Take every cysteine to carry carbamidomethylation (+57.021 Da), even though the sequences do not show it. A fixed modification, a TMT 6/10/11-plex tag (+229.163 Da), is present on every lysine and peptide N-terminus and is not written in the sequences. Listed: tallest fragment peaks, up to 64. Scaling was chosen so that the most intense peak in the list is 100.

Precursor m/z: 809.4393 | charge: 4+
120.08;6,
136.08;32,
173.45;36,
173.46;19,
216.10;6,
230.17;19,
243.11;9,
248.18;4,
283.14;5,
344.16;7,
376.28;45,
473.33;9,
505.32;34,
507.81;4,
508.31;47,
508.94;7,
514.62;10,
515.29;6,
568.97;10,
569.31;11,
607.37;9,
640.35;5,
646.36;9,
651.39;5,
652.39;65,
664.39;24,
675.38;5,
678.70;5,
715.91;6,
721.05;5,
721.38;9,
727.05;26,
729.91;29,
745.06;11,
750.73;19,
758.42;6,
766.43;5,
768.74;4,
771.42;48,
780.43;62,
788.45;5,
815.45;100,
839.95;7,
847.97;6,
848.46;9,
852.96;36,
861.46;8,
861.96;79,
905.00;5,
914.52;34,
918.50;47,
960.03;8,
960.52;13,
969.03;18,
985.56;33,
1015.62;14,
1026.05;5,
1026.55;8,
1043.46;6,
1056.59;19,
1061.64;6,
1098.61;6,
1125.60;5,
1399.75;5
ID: AKELDPTNMTYITNQAAVYFEK
Confidence: 0.99
Calculated monoisotopic mass: 3233.7251 Da; Mass error: +0.9 ppm; Matched intensity: 74%; Backbone bonds with an ion: 16 of 21; Residues whose order the peaks leave open: A1-D5, P6-T7
Fragment ions: 120.08 -> F immonium, 136.08 -> Y immonium, 216.10 -> internal TN, 230.17 -> cleaved tag, 243.11 -> internal NQ, 344.16 -> internal TNQ, 376.28 -> y1, 505.32 -> y2, 508.31 -> b5(2+), 607.37 -> b7(2+), 652.39 -> y3, 664.39 -> b8(2+), 729.91 -> b9(2+), 771.42 -> b10-18(2+), 780.43 -> b10(2+), 815.45 -> y4, 852.96 -> b11-18(2+), 861.96 -> b11(2+), 914.52 -> y5, 918.50 -> b12(2+), 960.52 -> b13-17(2+), 969.03 -> b13(2+), 985.56 -> y6, 1015.62 -> b5, 1026.05 -> b14(2+), 1026.55 -> b14(2+) iso1, 1056.59 -> y7, 1125.60 -> b16(2+), 1399.75 -> y10

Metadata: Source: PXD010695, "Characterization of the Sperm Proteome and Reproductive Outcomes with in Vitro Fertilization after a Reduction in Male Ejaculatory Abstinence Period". Taxon: Homo sapiens. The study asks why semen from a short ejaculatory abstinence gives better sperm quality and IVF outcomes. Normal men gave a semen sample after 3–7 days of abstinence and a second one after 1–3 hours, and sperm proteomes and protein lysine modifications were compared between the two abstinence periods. The digestion used trypsin. Precursors were fragmented using HCD; instrument: Orbitrap Fusion.